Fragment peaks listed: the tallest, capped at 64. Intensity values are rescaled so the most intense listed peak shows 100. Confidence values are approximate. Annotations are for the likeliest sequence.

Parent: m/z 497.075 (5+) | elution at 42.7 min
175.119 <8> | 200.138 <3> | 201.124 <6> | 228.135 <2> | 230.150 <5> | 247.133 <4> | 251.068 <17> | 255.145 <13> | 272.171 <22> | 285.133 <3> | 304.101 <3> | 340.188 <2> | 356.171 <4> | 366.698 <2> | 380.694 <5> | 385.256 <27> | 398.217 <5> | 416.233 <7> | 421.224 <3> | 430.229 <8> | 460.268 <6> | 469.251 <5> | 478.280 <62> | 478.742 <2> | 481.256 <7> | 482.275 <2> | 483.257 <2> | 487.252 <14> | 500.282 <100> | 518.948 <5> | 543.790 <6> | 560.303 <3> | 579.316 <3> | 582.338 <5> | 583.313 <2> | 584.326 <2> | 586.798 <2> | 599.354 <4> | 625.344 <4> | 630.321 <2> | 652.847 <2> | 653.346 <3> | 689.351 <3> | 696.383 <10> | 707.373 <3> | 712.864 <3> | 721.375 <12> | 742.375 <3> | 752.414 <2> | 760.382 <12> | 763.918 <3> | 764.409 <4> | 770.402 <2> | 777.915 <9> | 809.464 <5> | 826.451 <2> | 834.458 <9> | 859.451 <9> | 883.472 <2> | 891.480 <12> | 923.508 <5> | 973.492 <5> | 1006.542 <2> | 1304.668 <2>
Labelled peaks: 175.12 (y1), 272.17 (y2), 385.26 (y3), 500.28 (y4), 599.35 (y5), 230.15 (b2), 560.30 (b5), 689.35 (b6), 760.38 (b7), 380.69 (b7^2+), 859.45 (b8), 430.23 (b8^2+), 973.49 (b9), 487.25 (b9^2+), 543.79 (b10^2+), 579.32 (b11^2+), 652.85 (b12^2+), 721.38 (b13^2+), 481.26 (b13^3+), 777.92 (b14^2+), 518.95 (b14^3+), 834.46 (b15^2+), 891.48 (b16^2+), 255.15 (y2-NH3), 482.28 (y4-H2O), 483.26 (y4-NH3), 742.38 (b7-H2O), 421.22 (b8-H2O^2+), 478.74 (b9-NH3^2+), 712.86 (b13-NH3^2+), 200.14 (internal-NL-CO), 201.12 (internal-TV), 228.14 (internal-NL), 285.13 (internal-FH), 356.17 (internal-AFH), 398.22 (internal-FHI), 478.28 (internal-HILN), 653.35 (b12^2+ isotope)
Sequence: TKKSDEAVNLAFHILNTVDIPR [99%]
Modified residues: none
Formula: C110H181N31O34
Intensity explained: 79%
Bond coverage: 18 of 21
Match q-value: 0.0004
Neutral mass: 2480.339 Da
Stretches of unproven order: T1-K2, K3-D5

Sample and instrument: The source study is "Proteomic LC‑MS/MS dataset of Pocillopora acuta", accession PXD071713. Species of origin: Pocillopora acuta. Sample details: material: whole larvae (pool of 10); time: planula larva. Digest: trypsin. Spectra were acquired by HCD fragmentation; the instrument was Q Exactive HF.